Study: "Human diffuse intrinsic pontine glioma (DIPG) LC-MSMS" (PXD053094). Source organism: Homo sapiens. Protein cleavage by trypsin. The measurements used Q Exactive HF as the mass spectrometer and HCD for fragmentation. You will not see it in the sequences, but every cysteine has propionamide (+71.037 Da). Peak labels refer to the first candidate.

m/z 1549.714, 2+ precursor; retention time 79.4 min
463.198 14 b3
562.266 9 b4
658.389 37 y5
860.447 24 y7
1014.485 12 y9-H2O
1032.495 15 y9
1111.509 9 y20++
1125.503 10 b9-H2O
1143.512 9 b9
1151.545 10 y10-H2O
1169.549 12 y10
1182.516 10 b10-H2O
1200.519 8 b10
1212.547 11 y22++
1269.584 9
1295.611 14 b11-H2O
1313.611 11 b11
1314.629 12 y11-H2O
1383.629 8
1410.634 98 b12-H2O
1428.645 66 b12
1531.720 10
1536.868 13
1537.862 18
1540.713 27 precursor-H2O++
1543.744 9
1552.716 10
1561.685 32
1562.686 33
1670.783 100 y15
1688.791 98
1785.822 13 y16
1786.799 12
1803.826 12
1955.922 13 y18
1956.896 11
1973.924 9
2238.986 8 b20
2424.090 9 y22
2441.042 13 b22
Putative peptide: FWEVISDEHGIDPT(-18.01)GTYHGDSDLQLER
Match confidence: 15%
Other possibilities: FWEVISDEHGIDPTGT(-18.01)YHGDSDLQLER (confidence 15%)
The fragments leave the site open.
Precursor neutral mass: 3097.413 Da